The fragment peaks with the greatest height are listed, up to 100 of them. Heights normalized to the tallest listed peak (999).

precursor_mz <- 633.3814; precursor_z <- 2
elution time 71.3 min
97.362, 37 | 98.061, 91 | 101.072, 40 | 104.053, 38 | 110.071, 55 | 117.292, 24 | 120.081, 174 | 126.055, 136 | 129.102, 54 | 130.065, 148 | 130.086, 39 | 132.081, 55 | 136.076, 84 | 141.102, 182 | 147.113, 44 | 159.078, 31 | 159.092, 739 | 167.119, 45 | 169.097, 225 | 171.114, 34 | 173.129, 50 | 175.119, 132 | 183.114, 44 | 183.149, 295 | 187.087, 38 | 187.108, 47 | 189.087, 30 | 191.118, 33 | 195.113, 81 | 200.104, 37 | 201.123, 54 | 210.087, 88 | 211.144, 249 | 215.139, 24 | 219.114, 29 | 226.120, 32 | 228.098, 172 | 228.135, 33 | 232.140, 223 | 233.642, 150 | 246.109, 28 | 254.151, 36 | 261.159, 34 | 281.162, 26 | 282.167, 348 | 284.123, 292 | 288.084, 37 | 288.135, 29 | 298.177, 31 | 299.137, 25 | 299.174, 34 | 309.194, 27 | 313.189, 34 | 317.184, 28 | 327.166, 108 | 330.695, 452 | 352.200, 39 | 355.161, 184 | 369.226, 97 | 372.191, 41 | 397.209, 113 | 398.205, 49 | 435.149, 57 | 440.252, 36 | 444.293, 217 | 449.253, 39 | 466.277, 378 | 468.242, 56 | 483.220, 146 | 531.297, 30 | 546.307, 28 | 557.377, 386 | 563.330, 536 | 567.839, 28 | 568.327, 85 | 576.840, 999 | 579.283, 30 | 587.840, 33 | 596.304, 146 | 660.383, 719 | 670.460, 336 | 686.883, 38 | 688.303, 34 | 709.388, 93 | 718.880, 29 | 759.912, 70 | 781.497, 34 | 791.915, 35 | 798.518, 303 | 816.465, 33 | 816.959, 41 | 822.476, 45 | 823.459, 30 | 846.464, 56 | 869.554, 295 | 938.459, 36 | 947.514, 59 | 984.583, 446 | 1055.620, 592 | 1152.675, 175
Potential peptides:
1) LPADAQILLVGR: very high, 99%
Modified residues: none
Formula: C57H100N16O16
Calculated monoisotopic mass: 1264.7503 Da
Precursor error: -1.6 ppm
Explained intensity: 50%
Cleavages seen: 10 of 11
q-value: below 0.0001
From protein: Uncharacterized protein (Pden_4554, A1BAS3)
Position in protein: 68-79
Protein's organism: Paracoccus denitrificans
Observed mass: 1264.748 Da
Residues whose order the peaks leave open: L9-V10
Peak annotations: 101.072 immonium Q | 141.102 PA-CO internal | 169.097 PA internal | 175.119 y1 | 183.149 a2 | 200.104 AQ internal | 211.144 b2 | 232.140 y2 | 284.123 PAD internal | 313.189 AQI internal | 355.161 PADA internal | 397.209 b4 | 440.252 a5 | 444.293 y4 | 468.242 b5 | 483.220 PADAQ internal | 557.377 y5 | 567.839 y11-H2O^2 | 568.327 y11-NH3^2 | 576.840 y11^2 | 579.283 b6-NH3 | 596.304 b6 | 670.460 y6 | 709.388 b7 | 781.497 y7-NH3 | 798.518 y7 | 822.476 b8 | 869.554 y8 | 984.583 y9 | 1055.620 y10 | 1152.675 y11
Likely co-fragmented peptide: GSTVAFDGDVTWPPPPPR (3+, m/z 632.65): 246.109 b3 | 369.226 y3 | 466.277 y4 | 563.330 y5 | 660.383 y6 | 846.464 y7 | 947.514 y8

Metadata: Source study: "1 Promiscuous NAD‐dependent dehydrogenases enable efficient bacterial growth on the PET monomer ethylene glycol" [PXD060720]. Taxonomy: Paracoccus denitrificans SD1. Sample conditions: material: cells. The proteins underwent trypsin digestion. Mass spectrometer: Orbitrap Exploris 480. Fragmentation method: HCD.